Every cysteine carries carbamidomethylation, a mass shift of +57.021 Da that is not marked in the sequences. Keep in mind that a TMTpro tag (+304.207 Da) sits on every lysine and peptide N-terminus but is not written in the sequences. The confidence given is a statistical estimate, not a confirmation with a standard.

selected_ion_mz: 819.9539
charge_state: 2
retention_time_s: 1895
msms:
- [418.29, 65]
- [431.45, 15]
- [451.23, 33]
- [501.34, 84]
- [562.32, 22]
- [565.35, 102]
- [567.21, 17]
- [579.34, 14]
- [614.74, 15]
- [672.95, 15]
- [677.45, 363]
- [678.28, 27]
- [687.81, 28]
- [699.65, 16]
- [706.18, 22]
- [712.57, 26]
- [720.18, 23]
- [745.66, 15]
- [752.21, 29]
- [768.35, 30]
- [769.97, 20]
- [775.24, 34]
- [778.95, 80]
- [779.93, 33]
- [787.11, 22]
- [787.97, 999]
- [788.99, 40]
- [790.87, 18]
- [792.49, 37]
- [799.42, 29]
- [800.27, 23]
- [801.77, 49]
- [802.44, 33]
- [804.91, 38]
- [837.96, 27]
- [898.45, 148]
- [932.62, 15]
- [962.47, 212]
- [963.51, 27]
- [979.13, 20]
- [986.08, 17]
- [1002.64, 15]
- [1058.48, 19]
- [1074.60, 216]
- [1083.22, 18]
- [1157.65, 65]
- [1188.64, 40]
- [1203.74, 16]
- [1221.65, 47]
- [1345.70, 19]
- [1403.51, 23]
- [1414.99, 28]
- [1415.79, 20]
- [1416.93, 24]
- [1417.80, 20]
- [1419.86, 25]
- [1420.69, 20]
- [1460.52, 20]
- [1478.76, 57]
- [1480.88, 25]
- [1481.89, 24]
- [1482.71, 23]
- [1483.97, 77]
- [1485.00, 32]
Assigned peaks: 677.45 -> y3, 1074.60 -> y7, 962.47 -> b6, 565.35 -> b2, 418.29 -> b1, 1221.65 -> y8, 1188.64 -> b8, 792.49 -> y4, 451.23 -> y1, 678.28 -> y3 isotope, 963.51 -> b6 isotope, 562.32 -> y2-H2O
Plausible peptides:
1. LM[Oxidation]PGQDPEK (probable, 95%)
Calculated monoisotopic mass: 1637.8944 Da; Mass error: -0.7 ppm; Matched intensity: 32%; Backbone bonds with an ion: 5 of 8; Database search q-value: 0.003; Protein: Peptidyl-prolyl cis-trans isomerase FKBP10 (FKBP10, Q96AY3); Taxon: Homo sapiens; Order not shown by the fragments: P3-Q5, P7-E8

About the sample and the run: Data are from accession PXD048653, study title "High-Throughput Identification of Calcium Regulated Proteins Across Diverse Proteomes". The sample originates from Homo sapiens. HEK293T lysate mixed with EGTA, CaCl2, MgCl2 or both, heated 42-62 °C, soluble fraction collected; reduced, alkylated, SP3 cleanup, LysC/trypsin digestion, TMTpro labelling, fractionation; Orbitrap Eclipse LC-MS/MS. Experimental condition: strain: HEK293T; material: cell lysate, soluble fraction after heating; treatment: thermal gradient 42-62 °C (PISA); fraction: 3. Digest: trypsin. MS instrument: Orbitrap Eclipse | fragmentation: CID. Low-resolution MS/MS; allow 0.5 m/z on fragment masses.